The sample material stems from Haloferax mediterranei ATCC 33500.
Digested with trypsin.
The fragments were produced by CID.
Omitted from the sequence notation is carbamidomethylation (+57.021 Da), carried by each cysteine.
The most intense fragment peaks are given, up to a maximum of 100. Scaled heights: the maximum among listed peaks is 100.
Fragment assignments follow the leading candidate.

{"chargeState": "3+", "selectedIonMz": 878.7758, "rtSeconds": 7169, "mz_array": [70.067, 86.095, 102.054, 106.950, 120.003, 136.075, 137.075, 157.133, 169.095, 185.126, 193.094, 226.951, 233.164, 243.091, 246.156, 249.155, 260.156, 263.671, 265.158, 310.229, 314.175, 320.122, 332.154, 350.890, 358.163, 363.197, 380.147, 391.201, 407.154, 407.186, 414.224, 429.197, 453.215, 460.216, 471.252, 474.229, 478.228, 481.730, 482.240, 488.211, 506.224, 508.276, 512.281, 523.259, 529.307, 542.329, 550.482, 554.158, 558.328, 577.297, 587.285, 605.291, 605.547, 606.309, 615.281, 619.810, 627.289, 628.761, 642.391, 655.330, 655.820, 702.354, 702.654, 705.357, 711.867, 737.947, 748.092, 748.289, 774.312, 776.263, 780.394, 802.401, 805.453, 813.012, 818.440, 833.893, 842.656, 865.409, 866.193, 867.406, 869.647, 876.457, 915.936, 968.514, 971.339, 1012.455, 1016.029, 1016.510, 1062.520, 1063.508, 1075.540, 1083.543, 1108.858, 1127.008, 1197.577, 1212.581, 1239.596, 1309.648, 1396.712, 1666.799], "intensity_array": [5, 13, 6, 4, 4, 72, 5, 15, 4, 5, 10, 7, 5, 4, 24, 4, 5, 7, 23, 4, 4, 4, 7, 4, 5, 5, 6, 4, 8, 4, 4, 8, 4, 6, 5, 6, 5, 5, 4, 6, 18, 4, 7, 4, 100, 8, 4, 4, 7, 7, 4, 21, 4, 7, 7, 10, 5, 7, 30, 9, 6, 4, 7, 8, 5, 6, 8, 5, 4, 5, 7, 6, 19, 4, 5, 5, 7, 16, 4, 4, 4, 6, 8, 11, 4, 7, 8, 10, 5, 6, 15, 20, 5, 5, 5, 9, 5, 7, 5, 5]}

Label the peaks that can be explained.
{"529.31": "y5", "136.08": "imm Y", "642.39": "y6", "246.16": "y2", "265.16": "y5^2", "605.29": "b6", "1083.54": "y9", "805.45": "y7", "506.22": "b5", "865.41": "b8", "1075.54": "b10", "86.10": "imm L/I", "968.51": "y8", "1212.58": "y10", "407.15": "int. AGYD", "429.20": "int. ALED", "705.36": "int. PYPLYA", "558.33": "int. PLYAL", "1309.65": "b12", "780.39": "y13^2", "512.28": "y5-17", "577.30": "a6", "488.21": "b5-18", "876.46": "y15-18^2", "102.05": "imm E", "1666.80": "b15", "1396.71": "y12", "478.23": "a5", "70.07": "imm P", "358.16": "int. LED", "587.29": "b6-18", "702.35": "b7", "391.20": "b4"}

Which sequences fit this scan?
VAGYDVPYPLYALEDYYLPSVAR (confidence 0.99)

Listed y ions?
y2, y5, y6, y7, y8, y9, y10, y12 and y13.

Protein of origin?
2-oxoisovalerate dehydrogenase (pdhB1, I3R8Q7), residues 294 to 316.

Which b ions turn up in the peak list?
b4, b5, b6, b7, b8, b10, b12 and b15.